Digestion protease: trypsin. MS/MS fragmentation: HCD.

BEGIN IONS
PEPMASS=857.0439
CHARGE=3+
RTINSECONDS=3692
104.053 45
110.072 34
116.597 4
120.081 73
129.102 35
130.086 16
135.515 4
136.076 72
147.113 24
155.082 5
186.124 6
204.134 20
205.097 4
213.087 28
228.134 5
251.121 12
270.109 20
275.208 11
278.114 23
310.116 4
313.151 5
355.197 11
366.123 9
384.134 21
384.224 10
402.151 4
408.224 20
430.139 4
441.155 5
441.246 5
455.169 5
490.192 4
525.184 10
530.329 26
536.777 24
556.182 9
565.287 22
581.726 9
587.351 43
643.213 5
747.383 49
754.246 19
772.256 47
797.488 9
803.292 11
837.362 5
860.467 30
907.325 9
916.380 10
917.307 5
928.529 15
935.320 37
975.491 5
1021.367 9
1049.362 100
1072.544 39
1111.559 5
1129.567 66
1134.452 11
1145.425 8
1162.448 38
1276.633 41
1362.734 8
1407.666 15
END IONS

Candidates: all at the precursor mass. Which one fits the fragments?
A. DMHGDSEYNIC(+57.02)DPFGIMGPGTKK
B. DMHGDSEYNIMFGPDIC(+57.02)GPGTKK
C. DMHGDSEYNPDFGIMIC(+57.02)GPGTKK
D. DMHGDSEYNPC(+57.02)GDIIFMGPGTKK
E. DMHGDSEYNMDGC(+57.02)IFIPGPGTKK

(B)
Ion types: b and y; matched: 15 for A, 23 for B, 14 for C, 12 for D and 13 for E.

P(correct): 99%
Peak assignments: 147.11 [y1]; 275.21 [y2]; 530.33 [y5]; 587.35 [y6]; 747.38 [y7]; 860.47 [y8]; 975.49 [y9]; 1072.54 [y10]; 536.78 [y10++]; 1129.57 [y11]; 565.29 [y11++]; 1276.63 [y12]; 1407.67 [y13]; 384.13 [b3]; 441.16 [b4]; 556.18 [b5]; 643.21 [b6]; 772.26 [b7]; 935.32 [b8]; 1049.36 [b9]; 525.18 [b9++]; 1162.45 [b10]; 581.73 [b10++]; 129.10 [y1-H2O]; 130.09 [y1-NH3]; 1111.56 [y11-H2O]; 366.12 [b3-H2O]; 754.25 [b7-H2O]; 917.31 [b8-H2O]; 1145.43 [b10-NH3]; 907.33 [a8]; 1021.37 [a9]; 1134.45 [a10]; 155.08 [int. GP]; 205.10 [int. FG]; 213.09 [int. PD]; 228.13 [int. NI]; 270.11 [int. GPD]; 278.11 [int. YN]; 310.12 [int. HGD]; 313.15 [int. GPGT]; 384.22 [int. PGTK]; 104.05 [imm M]; 110.07 [imm H]; 120.08 [imm F]; 136.08 [imm Y]